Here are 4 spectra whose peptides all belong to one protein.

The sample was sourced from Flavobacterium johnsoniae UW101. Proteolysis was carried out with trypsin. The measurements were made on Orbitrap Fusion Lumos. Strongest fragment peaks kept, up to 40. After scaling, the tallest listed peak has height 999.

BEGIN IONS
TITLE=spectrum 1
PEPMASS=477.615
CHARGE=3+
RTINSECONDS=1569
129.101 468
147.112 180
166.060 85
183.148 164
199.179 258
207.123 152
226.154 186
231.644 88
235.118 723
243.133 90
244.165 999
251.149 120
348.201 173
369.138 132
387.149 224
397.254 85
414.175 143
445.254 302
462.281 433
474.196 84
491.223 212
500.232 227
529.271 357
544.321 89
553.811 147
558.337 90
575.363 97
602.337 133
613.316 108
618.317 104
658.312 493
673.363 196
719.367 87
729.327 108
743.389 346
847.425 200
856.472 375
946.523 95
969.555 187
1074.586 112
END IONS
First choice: KVPHIIEEQIPK
Match confidence: secure
Fragment matches: y_1 (147.112), y_2 (244.165), y_6 (743.389), y_7 (856.472), y_8 (969.555), y_9^2 (553.811), y_10^2 (602.337), b_4 (462.281), b_4^2 (231.644), b_5 (575.363), b_8 (946.523), b_9 (1074.586), y_1-H2O (129.101), y_2-H2O (226.154), b_4-NH3 (445.254), b_5-NH3 (558.337), internal PH-CO (207.123), internal PH (235.118), internal IE (243.133), internal HI (251.149), internal PHI (348.201), internal EEQ-H2O (369.138), internal EEQ (387.149), internal IEEQ (500.232), internal PHIIEE (719.367)
Probable co-eluting peptide: TRVGDEVEFHLK/3 at m/z 477.25, with y_3 (397.254), b_5 (529.271), y_4 (544.321), b_6 (658.312), y_5 (673.363)

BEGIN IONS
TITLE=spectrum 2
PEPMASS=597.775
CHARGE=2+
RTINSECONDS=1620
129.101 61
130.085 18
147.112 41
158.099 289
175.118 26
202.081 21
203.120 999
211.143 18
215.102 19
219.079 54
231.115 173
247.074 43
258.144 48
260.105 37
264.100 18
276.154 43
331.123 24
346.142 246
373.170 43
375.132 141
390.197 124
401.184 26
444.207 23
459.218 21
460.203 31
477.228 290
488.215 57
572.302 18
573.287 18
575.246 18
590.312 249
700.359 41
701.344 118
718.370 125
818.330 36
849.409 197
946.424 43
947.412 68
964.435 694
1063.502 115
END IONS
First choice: MVDMQLSNEK
Match confidence: secure
Fragment matches: y_1 (147.112), y_2 (276.154), y_3 (390.197), y_4 (477.228), y_5 (590.312), y_6 (718.370), y_7 (849.409), y_8 (964.435), y_9 (1063.502), b_2 (231.115), b_3 (346.142), y_1-H2O (129.101), y_1-NH3 (130.085), y_2-H2O (258.144), y_3-NH3 (373.170), y_4-H2O (459.218), y_4-NH3 (460.203), y_5-H2O (572.302), y_5-NH3 (573.287), y_6-H2O (700.359), y_6-NH3 (701.344), y_8-H2O (946.424), y_8-NH3 (947.412), a_2 (203.120), internal SN (202.081), internal VD (215.102), internal DM-CO (219.079), internal DM (247.074), internal MQ (260.105), internal SNE (331.123), internal DMQ (375.132), internal LSNE (444.207), internal DMQL (488.215)

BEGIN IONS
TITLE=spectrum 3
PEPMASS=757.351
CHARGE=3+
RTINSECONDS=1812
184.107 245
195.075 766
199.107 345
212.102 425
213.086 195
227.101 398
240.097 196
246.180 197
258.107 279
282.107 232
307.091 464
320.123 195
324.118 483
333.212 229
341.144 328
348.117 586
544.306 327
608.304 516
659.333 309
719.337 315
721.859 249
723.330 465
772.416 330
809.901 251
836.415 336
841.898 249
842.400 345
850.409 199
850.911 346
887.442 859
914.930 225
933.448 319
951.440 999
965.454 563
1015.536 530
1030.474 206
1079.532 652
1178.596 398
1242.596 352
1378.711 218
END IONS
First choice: NPETEQESLYKDLDQM(+15.99)SVK
Match confidence: secure
Fragment matches: y_2 (246.180), y_3 (333.212), y_5 (608.304), y_6 (723.330), y_7 (836.415), y_8 (951.440), y_9 (1079.532), y_10 (1242.596), y_12^2 (721.859), y_14^2 (850.409), y_15^2 (914.930), y_16^2 (965.454), y_18^3 (719.337), b_2 (212.102), b_3 (341.144), y_5-CH4SO (544.306), y_6-CH4SO (659.333), y_7-CH4SO (772.416), y_8-CH4SO (887.442), y_9-CH4SO (1015.536), y_10-CH4SO (1178.596), y_12-CH4SO (1378.711), y_14-NH3^2 (841.898), b_2-NH3 (195.075), b_3-NH3 (324.118), a_2 (184.107), internal PE-CO (199.107), internal PE (227.101), internal EQ-H2O (240.097), internal EQ (258.107), y_14-NH3^2+i (842.400), y_14^2+i (850.911)

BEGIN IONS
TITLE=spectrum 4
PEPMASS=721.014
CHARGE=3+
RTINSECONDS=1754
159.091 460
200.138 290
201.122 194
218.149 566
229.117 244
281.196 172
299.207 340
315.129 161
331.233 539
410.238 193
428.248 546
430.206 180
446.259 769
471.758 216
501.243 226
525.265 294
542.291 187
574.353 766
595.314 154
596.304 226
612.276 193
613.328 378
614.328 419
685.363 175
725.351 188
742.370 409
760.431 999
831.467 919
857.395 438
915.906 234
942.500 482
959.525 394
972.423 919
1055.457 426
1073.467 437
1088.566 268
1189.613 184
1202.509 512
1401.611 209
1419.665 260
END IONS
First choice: KAVENAEDDTEQAWKDLAK
Match confidence: secure
Fragment matches: y_2 (218.149), y_3 (331.233), y_4 (446.259), y_5 (574.353), y_6 (760.431), y_7 (831.467), y_8 (959.525), y_9 (1088.566), y_10 (1189.613), y_10^2 (595.314), y_12 (1419.665), b_2 (200.138), b_3 (299.207), b_4 (428.248), b_5 (542.291), b_6 (613.328), b_7 (742.370), b_8 (857.395), b_9 (972.423), b_10 (1073.467), b_11 (1202.509), b_13 (1401.611), b_16^2 (915.906), y_2-NH3 (201.122), y_8-NH3 (942.500), y_8-NH3^2 (471.758), b_3-H2O (281.196), b_4-H2O (410.238), b_5-NH3 (525.265), b_6-NH3 (596.304), b_10-H2O (1055.457), internal VE (229.117), internal ENA (315.129), internal WKD (430.206), internal AWKD (501.243), imm W (159.091)

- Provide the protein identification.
  N-acetylmuramic acid 6-phosphate etherase (murQ, A5FAF8).

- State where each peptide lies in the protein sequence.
  NPETEQESLYKDLDQMSVK (5-23), KVPHIIEEQIPK (35-46), KAVENAEDDTEQAWKDLAK (107-125), MVDMQLSNEK (223-232).

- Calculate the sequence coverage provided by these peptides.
  Together they cover 60 out of 275 residues (22%).